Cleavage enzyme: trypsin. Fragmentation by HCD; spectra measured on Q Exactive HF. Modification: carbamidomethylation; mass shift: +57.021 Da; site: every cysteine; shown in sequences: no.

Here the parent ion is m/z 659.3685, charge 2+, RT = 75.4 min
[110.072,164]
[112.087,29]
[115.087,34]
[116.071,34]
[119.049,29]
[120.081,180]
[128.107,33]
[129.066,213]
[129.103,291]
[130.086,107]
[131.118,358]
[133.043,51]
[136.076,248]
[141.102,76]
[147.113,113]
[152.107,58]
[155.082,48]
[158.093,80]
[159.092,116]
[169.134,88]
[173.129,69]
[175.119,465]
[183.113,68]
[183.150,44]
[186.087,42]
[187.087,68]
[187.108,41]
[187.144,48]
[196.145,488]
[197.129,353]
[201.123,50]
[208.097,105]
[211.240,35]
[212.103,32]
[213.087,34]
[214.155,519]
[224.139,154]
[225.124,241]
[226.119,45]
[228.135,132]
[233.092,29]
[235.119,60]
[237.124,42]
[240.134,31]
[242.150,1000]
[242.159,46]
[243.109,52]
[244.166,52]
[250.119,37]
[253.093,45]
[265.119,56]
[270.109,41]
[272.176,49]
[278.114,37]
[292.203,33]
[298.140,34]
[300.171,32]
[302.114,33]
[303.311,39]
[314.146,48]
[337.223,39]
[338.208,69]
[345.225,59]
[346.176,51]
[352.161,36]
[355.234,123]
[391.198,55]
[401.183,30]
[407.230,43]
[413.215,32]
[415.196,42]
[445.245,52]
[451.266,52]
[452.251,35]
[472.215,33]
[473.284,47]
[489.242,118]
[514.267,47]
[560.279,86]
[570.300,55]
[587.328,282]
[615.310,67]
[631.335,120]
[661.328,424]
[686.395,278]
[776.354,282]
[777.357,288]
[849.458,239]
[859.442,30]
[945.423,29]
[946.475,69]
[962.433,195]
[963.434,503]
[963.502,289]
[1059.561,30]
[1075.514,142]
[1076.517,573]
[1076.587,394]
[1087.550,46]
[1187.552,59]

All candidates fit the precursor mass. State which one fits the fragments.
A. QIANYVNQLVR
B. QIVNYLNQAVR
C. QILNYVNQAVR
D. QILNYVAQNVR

Final answer: C, QILNYVNQAVR.

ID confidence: 99%
Interpreted peaks:
m/z 175.119: y1
m/z 345.225: y3
m/z 473.284: y4
m/z 587.328: y5
m/z 686.395: y6
m/z 849.458: y7
m/z 963.502: y8
m/z 1076.587: y9
m/z 242.150: b2
m/z 355.234: b3
m/z 158.093: y1-NH3
m/z 570.300: y5-NH3
m/z 946.475: y8-NH3
m/z 1059.561: y9-NH3
m/z 224.139: b2-H2O
m/z 225.124: b2-NH3
m/z 337.223: b3-H2O
m/z 338.208: b3-NH3
m/z 451.266: b4-H2O
m/z 452.251: b4-NH3
m/z 615.310: b5-NH3
m/z 214.155: a2
m/z 314.146: internal NQA
m/z 391.198: internal LNY
m/z 413.215: internal VNQA
m/z 112.087: imm. R-NH3
m/z 136.076: imm. Y
Apparently also in the isolation window: LQIWDTAGQER/2 at m/z 658.84, with y4 489.242, y5 560.279, y6 661.328, y7 776.354, y8 962.433, y9 1075.514